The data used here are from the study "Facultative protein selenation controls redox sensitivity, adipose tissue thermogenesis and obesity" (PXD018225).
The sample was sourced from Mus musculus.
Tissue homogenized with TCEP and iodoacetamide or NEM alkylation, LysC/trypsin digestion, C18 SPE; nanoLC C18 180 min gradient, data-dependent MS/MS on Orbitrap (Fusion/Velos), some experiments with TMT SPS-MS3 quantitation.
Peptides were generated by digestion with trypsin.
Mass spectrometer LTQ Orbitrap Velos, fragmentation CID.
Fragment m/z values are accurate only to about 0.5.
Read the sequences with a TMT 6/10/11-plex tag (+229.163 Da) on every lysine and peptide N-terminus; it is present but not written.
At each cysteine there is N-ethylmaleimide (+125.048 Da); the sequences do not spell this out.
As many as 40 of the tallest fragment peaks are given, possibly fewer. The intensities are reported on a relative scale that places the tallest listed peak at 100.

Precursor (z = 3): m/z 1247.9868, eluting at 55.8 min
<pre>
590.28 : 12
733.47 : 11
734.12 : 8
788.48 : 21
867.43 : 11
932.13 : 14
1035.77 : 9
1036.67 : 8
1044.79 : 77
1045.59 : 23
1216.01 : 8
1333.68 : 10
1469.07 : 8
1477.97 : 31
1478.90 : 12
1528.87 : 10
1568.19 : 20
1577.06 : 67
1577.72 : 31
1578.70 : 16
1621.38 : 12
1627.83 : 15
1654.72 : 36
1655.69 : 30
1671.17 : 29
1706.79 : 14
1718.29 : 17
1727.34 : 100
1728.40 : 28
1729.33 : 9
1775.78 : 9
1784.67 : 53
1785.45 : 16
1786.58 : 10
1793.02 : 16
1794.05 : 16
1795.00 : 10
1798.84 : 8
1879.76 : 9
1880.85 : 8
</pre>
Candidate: TASTPTPPQTGGSLEPQPNGESPQVAVIIRPDDR, 0.90
Molecular formula: C157[13C]4H262N45[15N]O56 | Theoretical neutral mass: 3740.9172 Da | Precursor error: +5.7 ppm | Matched intensity: 71% | Backbone bonds with an ion: 9 of 33 | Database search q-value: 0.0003 | Protein match: Eukaryotic translation initiation factor 4 gamma 1 (Eif4g1, Q6NZJ6) | Residues: 209-242 | Protein's organism: Mus musculus | Measured neutral mass: 3740.939 Da
Assigned peaks: b32++ at 1727.34, y19++ at 1044.79, y30++ at 1577.06, b33++ at 1784.67, b15 at 1654.72, y14-NH3 at 1577.72, y28++ at 1477.97, b15 M+1 at 1655.69, y32++ at 1671.17, b6 at 788.48, b32-H2O++ or b32-NH3++ at 1718.29, y14-NH3 M+1 at 1578.70, y33++ at 1706.79, y17++ at 932.13, b4 at 590.28, b7-H2O or y7-NH3 at 867.43, y13++ at 733.47, y19-H2O++ at 1035.77, b17 at 1879.76, b33-H2O++ or b33-NH3++ at 1775.78, b17 M+1 at 1880.85